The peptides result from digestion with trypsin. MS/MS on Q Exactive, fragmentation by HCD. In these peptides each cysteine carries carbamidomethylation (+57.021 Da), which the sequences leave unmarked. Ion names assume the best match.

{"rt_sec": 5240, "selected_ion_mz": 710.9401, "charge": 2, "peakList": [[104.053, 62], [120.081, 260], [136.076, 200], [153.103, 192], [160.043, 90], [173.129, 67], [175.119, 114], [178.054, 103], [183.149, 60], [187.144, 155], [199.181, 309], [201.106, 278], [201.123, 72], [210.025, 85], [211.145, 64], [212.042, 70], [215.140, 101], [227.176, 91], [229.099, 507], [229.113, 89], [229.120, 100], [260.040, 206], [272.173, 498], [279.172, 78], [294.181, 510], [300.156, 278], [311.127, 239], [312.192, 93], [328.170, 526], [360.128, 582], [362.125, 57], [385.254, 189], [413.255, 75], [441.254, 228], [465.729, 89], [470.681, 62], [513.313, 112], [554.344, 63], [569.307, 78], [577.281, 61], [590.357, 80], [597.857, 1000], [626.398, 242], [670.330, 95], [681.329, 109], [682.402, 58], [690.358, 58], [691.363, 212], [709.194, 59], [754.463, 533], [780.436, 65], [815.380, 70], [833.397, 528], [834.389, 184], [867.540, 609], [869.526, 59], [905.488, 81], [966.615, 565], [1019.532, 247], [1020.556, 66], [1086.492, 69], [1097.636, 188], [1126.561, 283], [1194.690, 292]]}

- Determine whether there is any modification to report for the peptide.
  No, nothing to report.

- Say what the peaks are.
  175.119 y1, 272.173 y2, 385.254 y3, 513.313 y4, 626.398 y5, 754.463 y6, 867.540 y7, 966.615 y8, 1097.636 y9, 1194.690 y10, 597.857 y10^2, 227.176 b2, 554.344 b5, 199.181 a2, 328.170 PMV internal, 441.254 LPMV internal, 104.053 M immonium

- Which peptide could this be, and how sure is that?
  {"LLPMVIQLQLPR": "almost certain"}

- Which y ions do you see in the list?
  y1, y2, y3, y4, y5, y6, y7, y8, y9 and y10.

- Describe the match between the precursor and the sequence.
  The calculated m/z is 710.9391, so the error is +1.5 ppm.

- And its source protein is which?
  Polyunsaturated fatty acid lipoxygenase ALOX15 (ALOX15, P16050), residues 311 to 322.